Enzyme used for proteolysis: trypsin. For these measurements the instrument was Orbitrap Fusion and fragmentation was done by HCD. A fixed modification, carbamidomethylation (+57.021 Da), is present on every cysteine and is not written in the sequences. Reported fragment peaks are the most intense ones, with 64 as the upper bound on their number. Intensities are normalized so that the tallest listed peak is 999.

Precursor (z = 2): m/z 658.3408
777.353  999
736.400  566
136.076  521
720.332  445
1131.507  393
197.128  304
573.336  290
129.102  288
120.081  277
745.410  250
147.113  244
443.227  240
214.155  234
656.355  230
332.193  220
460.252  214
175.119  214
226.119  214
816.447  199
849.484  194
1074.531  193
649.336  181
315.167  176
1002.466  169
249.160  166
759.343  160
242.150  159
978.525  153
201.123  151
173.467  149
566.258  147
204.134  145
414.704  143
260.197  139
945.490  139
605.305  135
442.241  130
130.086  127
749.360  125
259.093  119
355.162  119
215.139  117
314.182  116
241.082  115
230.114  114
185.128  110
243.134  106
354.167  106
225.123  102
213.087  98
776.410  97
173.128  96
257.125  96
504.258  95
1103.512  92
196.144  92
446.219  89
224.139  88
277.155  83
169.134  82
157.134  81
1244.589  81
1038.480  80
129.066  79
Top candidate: QLEEAGAEVELK
Certainty: 99%
Other contenders: none
Molecular formula: C56H94N14O22
Calculated mass: 1314.6667 Da
Share of listed intensity explained: 21%
Bonds covered: 6 of 11
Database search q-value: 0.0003
Precursor neutral mass: 1314.667 Da
Order not shown by the fragments: Q1-L2, G6-E10
Peak assignments: 129.102 y1-18, 130.086 y1-17, 147.113 y1, 214.155 a2, 224.139 b2-18, 225.123 b2-17, 242.150 b2, 260.197 y2, 354.167 b3-17, 649.336 precursor-18^2, 745.410 y7, 816.447 y8, 945.490 y9, 1038.480 b10-18, 1074.531 y10